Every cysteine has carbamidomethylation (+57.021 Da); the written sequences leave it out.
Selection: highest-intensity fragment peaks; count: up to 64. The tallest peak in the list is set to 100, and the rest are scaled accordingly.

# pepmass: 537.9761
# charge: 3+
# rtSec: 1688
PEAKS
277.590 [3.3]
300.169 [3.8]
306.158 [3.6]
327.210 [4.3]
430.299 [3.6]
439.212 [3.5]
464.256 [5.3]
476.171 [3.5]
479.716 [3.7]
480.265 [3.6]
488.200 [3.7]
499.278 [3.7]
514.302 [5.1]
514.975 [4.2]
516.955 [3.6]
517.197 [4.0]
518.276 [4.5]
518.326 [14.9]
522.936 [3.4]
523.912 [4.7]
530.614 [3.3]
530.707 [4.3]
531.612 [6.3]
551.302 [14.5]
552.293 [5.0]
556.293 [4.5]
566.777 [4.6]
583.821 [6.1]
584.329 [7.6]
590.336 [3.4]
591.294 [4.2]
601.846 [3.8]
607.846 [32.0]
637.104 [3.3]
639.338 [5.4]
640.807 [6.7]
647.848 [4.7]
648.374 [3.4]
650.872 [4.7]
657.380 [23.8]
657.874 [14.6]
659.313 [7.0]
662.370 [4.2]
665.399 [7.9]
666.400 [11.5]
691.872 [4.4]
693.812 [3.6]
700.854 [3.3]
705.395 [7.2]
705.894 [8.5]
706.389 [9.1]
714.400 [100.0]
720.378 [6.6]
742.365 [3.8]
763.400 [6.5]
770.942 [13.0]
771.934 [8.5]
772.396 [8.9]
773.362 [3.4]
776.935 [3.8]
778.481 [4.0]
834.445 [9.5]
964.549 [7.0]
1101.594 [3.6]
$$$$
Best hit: ALNVIHGEIFGVSKK
P(correct): 99%
Mods: none; Chemical formula: C74H122N20O20; Calculated mass: 1610.9144 Da; Intensity explained: 51%; Cleavages seen: 10 of 14; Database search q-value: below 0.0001; Observed mass: 1610.906 Da; Order not shown by the fragments: G11-K15
Annotation: {"int. NVIH": 464.256, "y(5)+": 518.326, "y(10)++": 551.302, "y(11)++": 607.846, "b(6)+": 648.374, "y(12)++": 657.380, "y(6)+": 665.399, "b(7)+": 705.395, "y(13)-NH3++": 705.894, "y(13)++": 714.400, "y(14)++": 770.942, "y(7)+": 778.481, "b(8)+": 834.445, "y(9)+": 964.549, "y(10)+": 1101.594}

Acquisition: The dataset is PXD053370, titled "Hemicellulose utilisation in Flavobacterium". Taxon: Flavobacterium sp. F52. Conditions of this sample: material: whole cells; medium: minimal A medium with glucose. Protease: trypsin. Instrument: Orbitrap Fusion.